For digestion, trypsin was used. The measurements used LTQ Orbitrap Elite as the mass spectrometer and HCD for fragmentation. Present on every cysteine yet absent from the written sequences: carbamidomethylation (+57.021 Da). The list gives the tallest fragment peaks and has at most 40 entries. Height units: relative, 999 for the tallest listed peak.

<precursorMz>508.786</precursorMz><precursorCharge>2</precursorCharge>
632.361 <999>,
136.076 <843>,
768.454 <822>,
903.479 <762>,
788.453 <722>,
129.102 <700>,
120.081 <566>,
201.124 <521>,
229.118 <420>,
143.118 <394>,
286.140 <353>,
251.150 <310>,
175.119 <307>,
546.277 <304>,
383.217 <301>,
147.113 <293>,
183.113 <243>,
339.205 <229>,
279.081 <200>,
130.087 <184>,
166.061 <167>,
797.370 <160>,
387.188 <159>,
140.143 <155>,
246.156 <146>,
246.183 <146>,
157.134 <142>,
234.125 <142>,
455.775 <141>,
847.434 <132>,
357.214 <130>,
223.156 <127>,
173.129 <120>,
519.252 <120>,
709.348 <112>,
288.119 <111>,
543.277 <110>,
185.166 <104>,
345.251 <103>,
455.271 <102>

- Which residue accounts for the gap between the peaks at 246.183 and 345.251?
  Between the peaks lies a gap of 99.068, matching valine (V), for which the residue mass is 99.068.

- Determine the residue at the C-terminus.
  It is lysine (K).

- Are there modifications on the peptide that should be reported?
  Negative.

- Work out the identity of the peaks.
  129.10: y1-H2O, 130.09: y1-NH3, 147.11: y1, 201.12: a2, 229.12: b2, 246.18: y2, 286.14: b3, 288.12: internal SAE, 345.25: y3, 357.21: y7-H2O 2+, 387.19: internal VSAE, 543.28: b6, 632.36: y6, 788.45: y8, 903.48: y9

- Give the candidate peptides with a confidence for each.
  LDGVSAEVVK, 99%

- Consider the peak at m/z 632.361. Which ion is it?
  m/z 632.361 is y6: the last 6 residues (SAEVVK), charge 1+.

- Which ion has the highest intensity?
  At m/z 632.361 the ion is y6, which denotes the last 6 residues (SAEVVK), charge 1+.

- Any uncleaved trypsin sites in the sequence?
  No.